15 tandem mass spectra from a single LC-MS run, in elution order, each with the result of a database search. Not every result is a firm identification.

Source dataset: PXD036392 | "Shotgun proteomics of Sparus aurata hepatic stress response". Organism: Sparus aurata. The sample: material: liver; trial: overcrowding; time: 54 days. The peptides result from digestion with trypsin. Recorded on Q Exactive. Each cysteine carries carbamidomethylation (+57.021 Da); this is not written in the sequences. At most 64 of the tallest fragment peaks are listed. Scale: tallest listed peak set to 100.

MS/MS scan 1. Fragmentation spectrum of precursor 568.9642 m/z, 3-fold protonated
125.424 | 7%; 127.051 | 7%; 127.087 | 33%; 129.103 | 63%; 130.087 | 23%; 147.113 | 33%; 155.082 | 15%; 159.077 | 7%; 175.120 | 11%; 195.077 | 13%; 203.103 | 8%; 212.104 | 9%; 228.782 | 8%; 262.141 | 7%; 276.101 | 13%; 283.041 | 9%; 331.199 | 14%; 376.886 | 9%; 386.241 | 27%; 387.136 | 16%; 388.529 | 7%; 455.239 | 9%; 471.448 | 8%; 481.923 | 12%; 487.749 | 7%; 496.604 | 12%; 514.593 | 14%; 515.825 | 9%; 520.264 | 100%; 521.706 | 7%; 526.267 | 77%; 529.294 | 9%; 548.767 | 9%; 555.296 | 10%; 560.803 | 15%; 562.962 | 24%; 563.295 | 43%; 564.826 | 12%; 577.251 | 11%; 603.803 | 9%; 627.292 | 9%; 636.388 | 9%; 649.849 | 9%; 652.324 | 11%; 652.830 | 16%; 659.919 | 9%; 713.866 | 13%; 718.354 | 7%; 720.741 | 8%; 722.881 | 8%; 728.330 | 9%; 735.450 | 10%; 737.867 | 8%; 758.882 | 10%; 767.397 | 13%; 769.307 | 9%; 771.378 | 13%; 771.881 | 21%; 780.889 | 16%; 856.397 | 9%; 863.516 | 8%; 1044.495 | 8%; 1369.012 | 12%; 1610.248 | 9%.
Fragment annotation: 147.11 y1 +K; 262.14 y2 +D; 577.25 y5 +GEE; 1044.50 y9; 155.08 b2 +GP; 331.20 b6(2+); 564.83 b10(2+); 129.10 y1-18; 130.09 y1-17; 767.40 y13-17(2+); 713.87 b13-17(2+); 771.38 b14-17(2+); 127.09 a2; 562.96 prec-18(3+); 563.30 prec-17(3+); 771.88 b14-17(2+) isotope
Best candidate: GPPRPRPVRDGEEDK (90%)

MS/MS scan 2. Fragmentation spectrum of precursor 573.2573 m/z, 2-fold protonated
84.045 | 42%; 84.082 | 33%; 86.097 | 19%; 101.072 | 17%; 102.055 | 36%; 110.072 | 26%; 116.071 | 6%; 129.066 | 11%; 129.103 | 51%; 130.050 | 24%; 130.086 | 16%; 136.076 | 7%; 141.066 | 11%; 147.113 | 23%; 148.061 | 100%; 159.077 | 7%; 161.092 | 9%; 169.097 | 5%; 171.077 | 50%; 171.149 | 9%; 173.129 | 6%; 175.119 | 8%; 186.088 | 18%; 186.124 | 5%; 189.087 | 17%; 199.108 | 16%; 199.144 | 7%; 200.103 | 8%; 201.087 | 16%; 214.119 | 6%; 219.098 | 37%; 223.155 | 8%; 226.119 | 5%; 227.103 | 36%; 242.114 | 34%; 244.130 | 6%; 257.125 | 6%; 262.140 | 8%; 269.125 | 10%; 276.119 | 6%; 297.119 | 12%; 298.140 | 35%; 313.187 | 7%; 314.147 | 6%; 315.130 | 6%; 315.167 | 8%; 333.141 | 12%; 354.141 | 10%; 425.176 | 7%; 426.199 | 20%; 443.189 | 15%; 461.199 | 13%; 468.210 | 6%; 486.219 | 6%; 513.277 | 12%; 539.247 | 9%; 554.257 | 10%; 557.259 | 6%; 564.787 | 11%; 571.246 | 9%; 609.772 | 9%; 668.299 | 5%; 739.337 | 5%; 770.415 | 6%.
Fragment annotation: 148.06 y1 +E; 219.10 y2 +A; 276.12 y3 +G; 333.14 y4 +G; 461.20 y5 +Q; 189.09 b2 +TS; 486.22 b5 +APE; 557.26 b6 +A; 130.05 y1-18; 201.09 y2-18; 315.13 y4-18; 443.19 y5-18; 571.25 y6-18; 171.08 b2-18; 242.11 b3-18; 468.21 b5-18; 539.25 b6-18; 161.09 a2; 186.09 internal GGA; 298.14 internal APE; 314.15 internal QQG; 426.20 internal PEAQ; 554.26 internal PEAQQ; 84.05 immonium E-18; 101.07 immonium Q; 102.06 immonium E
Best candidate: TSAPEAQQGGAE (99%)

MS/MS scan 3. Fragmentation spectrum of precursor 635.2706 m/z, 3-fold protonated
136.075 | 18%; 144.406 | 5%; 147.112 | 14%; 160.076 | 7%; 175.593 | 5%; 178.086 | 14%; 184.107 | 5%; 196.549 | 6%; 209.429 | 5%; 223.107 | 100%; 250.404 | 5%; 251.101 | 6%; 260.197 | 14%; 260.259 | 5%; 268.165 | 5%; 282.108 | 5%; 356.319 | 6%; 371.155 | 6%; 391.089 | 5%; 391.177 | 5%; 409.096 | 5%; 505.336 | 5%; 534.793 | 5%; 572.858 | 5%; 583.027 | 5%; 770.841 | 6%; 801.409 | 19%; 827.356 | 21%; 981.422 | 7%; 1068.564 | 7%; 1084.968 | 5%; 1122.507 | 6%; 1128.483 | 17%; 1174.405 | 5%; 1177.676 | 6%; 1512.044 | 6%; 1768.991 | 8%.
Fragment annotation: 147.11 y1 +K; 260.20 y2 +I; 981.42 y8; 1128.48 y9 +F; 827.36 y14(2+); 251.10 b2 +SY; 223.11 a2; 391.09 internal CDD; 136.08 immonium Y
Best candidate: SYDATTHFETTCDDIK (90%)

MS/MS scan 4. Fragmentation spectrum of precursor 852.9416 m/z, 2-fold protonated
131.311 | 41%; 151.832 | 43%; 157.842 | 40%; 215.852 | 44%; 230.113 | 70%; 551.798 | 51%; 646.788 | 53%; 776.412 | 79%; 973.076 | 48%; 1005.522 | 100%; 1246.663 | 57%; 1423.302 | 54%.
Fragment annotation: 776.41 y7; 1005.52 y9 +TQ; 1246.66 y11 +LQ; 230.11 b3 +SAA
Best candidate: SAATQLQTQSVSLNEK (90%)

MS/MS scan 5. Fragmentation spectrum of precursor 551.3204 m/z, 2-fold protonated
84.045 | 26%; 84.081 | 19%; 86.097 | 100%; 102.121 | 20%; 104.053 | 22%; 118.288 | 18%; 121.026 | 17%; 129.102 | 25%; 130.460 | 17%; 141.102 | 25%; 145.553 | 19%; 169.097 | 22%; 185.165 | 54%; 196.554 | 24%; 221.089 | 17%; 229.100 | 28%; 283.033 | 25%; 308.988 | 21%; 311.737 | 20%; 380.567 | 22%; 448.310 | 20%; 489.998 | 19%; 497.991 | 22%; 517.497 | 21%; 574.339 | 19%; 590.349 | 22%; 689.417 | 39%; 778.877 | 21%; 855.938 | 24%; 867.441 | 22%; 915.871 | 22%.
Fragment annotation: 590.35 y6; 689.42 y7 +V; 169.10 b2 +AP; 129.10 y1-18; 141.10 a2; 84.08 immonium K-17; 86.10 immonium L/I; 104.05 immonium M
Best candidate: APMIVSGVVTK (90%)

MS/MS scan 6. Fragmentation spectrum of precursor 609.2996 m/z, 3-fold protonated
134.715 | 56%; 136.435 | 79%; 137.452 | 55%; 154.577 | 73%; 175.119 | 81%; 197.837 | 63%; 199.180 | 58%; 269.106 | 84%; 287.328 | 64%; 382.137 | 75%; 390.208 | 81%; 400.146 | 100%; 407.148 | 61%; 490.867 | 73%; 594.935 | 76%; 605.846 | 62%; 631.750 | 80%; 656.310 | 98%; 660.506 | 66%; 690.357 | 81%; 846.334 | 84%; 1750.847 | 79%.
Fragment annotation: 175.12 y1 +R; 390.21 y3 +SQ; 656.31 y5 +HE; 269.11 b2 +HM; 400.15 b3 +M; 382.14 b3-18
Best candidate: HMMPYVQAVIHESQR (90%)

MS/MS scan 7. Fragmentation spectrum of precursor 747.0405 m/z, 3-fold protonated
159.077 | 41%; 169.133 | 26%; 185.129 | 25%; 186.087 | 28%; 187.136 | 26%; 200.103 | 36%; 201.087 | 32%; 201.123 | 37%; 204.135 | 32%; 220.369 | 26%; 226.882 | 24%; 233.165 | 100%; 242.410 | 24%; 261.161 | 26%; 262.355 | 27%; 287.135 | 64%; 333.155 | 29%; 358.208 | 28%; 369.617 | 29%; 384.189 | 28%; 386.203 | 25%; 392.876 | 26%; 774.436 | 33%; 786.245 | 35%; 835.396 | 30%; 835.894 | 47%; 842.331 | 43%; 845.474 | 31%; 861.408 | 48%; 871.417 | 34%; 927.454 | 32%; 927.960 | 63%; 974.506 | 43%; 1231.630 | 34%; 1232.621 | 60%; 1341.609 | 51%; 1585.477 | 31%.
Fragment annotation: 842.33 y6; 1341.61 y11; 835.40 y14(2+) +SQL; 927.45 y16(2+) +LA; 159.08 b2 +SA; 287.14 b3 +Q; 386.20 b4 +V; 358.21 a4; 835.89 y14(2+) isotope; 927.96 y16(2+) isotope
Best candidate: SAQVLASQLGNSLKDEEMYR (90%)

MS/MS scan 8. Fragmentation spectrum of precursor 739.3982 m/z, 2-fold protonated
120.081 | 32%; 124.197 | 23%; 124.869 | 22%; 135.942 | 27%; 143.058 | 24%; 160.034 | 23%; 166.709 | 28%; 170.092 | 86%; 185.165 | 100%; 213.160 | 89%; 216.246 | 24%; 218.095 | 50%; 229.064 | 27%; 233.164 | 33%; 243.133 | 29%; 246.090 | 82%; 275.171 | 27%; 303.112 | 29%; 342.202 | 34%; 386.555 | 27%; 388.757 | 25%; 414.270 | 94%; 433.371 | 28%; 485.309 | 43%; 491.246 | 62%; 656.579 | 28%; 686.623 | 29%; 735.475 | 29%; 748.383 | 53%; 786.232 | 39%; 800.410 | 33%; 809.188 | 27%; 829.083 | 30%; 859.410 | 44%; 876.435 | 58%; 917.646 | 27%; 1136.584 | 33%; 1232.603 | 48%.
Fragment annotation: 275.17 y3 +GAK; 491.25 y5 +SE; 748.38 y8 +SGI; 876.44 y9 +Q; 1136.58 y11 +FI; 213.16 b2 +VL; 342.20 b3 +E; 859.41 y9-17; 185.17 a2; 120.08 immonium F
Best candidate: VLEFIQSGISEGAK (90%)

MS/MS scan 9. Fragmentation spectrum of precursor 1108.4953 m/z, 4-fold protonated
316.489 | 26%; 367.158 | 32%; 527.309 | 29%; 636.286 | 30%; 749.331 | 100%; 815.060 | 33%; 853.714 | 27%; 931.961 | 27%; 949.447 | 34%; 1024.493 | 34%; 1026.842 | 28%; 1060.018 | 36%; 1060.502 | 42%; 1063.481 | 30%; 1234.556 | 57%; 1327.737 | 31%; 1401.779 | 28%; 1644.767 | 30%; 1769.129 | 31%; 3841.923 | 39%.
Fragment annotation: 749.33 y6; 949.45 y8 +SL; 1063.48 y9 +N; 1234.56 y11 +GN; 1024.49 b18(2+); 1060.02 b19(2+) +A
Best candidate: ADFPDLSLGHQPQREDQIAPSLDDNGGYCGNNSLSQEEEK (60%) or something unlisted (40%)

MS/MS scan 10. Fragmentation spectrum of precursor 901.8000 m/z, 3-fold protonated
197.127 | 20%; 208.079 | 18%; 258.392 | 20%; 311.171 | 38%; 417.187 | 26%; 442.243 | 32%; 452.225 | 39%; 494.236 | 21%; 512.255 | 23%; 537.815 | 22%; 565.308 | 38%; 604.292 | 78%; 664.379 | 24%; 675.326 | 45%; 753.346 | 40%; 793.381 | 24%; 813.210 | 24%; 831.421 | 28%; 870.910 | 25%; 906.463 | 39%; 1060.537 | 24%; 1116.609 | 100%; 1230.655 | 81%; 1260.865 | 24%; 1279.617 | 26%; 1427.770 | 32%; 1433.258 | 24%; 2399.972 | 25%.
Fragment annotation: 452.23 y4; 565.31 y5 +I; 664.38 y6 +V; 1116.61 y10; 1230.66 y11 +N; 494.24 b4; 793.38 b7 +VEA; 906.46 b8 +L; 311.17 internal NPV
Best candidate: NLEHVEALQENPVNPNQIVIGYGR (90%)

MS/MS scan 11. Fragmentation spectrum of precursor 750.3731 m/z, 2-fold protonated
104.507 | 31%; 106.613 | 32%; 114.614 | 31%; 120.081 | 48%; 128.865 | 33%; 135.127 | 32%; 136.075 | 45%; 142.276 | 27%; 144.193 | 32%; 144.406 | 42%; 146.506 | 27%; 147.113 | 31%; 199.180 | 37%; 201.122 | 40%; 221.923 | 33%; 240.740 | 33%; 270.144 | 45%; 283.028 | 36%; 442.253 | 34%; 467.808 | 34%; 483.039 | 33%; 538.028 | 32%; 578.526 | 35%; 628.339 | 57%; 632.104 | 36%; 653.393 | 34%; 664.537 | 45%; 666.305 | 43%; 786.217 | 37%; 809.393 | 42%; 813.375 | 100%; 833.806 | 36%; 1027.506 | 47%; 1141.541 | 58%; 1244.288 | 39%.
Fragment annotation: 147.11 y1 +K; 666.31 y6; 813.38 y7 +F; 1027.51 y9 +TI; 1141.54 y10 +N; 270.14 b3-18; 120.08 immonium F
Best candidate: SSLANTIFGEDAFK (90%)

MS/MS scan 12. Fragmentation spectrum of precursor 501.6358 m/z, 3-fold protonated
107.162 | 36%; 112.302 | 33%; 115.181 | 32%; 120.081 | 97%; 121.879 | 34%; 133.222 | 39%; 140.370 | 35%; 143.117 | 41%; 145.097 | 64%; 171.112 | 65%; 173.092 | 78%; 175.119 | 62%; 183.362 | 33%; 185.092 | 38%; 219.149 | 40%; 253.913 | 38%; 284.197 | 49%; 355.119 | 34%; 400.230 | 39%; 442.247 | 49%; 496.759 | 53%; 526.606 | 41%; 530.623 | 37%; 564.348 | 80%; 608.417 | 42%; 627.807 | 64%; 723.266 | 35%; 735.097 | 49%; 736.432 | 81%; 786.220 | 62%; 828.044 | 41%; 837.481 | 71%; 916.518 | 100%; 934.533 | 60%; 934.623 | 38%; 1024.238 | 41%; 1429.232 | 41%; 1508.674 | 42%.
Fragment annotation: 175.12 y1 +R; 564.35 y4 +YIL; 736.43 y6 +TA; 837.48 y7 +T; 934.53 y8 +P; 173.09 b2 +TA; 916.52 y8-18; 145.10 a2; 284.20 internal AVL
Best candidate: TAAVLLPTTAYILR (90%)

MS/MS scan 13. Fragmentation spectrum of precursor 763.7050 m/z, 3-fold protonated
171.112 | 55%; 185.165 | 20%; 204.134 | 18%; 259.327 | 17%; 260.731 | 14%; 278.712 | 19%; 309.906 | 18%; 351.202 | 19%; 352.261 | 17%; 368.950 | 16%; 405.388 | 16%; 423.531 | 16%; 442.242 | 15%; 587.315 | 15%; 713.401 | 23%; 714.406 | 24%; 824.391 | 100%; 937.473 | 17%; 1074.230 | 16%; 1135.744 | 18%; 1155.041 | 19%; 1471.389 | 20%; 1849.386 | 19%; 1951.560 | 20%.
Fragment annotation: 204.13 y2 +GK; 351.20 y3 +F; 824.39 y7; 937.47 y8 +I; 171.11 b2 +VA
Best candidate: VAESLADDVDSHIIPFNDFGK (90%)

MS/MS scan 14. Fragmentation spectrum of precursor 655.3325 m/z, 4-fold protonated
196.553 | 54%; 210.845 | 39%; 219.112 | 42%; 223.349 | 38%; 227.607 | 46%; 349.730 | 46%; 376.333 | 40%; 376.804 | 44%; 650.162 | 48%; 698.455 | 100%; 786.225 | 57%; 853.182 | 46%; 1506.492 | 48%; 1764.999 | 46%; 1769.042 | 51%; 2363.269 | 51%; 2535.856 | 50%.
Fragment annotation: 698.46 y6; 349.73 y6(2+)
Best candidate: AAFSHDLSEFGLDGSSGELPLVTIR (60%) or something unlisted (40%)

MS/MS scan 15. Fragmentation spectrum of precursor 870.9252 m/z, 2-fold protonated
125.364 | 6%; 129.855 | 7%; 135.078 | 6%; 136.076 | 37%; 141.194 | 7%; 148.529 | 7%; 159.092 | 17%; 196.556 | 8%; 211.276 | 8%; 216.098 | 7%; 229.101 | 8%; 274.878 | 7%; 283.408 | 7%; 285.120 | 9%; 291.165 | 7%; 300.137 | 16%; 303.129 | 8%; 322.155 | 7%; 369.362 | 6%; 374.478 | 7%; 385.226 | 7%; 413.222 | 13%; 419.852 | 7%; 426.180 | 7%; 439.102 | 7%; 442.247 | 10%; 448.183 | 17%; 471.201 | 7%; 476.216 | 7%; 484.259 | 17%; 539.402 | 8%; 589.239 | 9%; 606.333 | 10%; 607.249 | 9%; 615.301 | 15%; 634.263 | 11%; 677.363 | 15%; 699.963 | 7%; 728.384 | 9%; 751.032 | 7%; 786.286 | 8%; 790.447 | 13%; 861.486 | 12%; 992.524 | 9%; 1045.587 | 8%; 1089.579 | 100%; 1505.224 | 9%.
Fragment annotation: 291.17 y3 +SGK; 606.33 y6 +MLA; 677.36 y7 +A; 790.45 y8 +I; 861.49 y9 +A; 992.52 y10 +M; 1089.58 y11 +P; 448.18 b4-18; 634.26 b5-18; 216.10 internal NT; 229.10 internal PM; 285.12 internal SNT-18; 300.14 internal PMA; 303.13 internal SNT; 413.22 internal PMAI; 484.26 internal PMAIA; 615.30 internal PMAIAM; 136.08 immonium Y; 159.09 immonium W
Best candidate: YSNTWPMAIAMLASGK (90%)